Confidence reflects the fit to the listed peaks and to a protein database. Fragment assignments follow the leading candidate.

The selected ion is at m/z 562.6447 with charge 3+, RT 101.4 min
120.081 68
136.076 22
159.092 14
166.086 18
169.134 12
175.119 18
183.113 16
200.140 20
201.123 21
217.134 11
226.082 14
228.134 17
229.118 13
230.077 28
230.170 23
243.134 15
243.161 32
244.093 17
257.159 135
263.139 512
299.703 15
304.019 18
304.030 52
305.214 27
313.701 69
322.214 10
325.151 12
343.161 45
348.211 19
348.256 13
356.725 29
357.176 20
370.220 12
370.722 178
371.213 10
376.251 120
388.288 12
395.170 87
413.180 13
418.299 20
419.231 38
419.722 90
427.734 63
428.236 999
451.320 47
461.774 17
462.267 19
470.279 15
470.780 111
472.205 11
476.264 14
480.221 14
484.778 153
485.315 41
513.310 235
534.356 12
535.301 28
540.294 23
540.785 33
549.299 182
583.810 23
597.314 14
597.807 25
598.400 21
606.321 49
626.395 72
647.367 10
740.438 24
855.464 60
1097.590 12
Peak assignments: 166.086 is y1 +F; 263.139 is y2 +P; 376.251 is b1 +[TMTpro]-A; 513.310 is b2 +H; 257.159 is b2^2+; 626.395 is b3 +L; 313.701 is b3^2+; 740.438 is b4 +N; 370.722 is b4^2+; 855.464 is b5 +D; 428.236 is b5^2+; 484.778 is b6^2+ +L; 1097.590 is b7 +E; 549.299 is b7^2+; 606.321 is b8^2+ +N; 419.231 is b5-H2O^2+; 419.722 is b5-NH3^2+; 476.264 is b6-NH3^2+; 540.294 is b7-H2O^2+; 540.785 is b7-NH3^2+; 597.314 is b8-H2O^2+; 597.807 is b8-NH3^2+; 348.256 is a1; 485.315 is a2; 598.400 is a3; 200.140 is internal LN-CO; 201.123 is internal DL-CO; 226.082 is internal EN-H2O; 228.134 is internal LN; 229.118 is internal DL; 230.077 is internal ND; 243.134 is internal LE; 244.093 is internal EN; 343.161 is internal LND; 357.176 is internal LEN; 472.205 is internal NDLE; 480.221 is internal HLND; 120.081 is imm F; 305.214 is intact tag
Peptide: [TMTpro]-AHLNDLENIVPF
Reliability: 99%
PTMs: a TMTpro tag on the N-terminus | Chemical formula: C71[13C]7H121N17[15N]2O22 | Mass error: +0.8 ppm | Intensity explained: 81% | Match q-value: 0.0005 | Protein match: Microsomal glutathione S-transferase 1 (Mgst1, P08011) | Position in protein: 75-86 | Neutral mass: 1684.912 Da | Specificity: one end was not made by the enzyme

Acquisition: The sample was sourced from Rattus norvegicus. Proteolysis was carried out with trypsin. Setup: Q Exactive HF, HCD.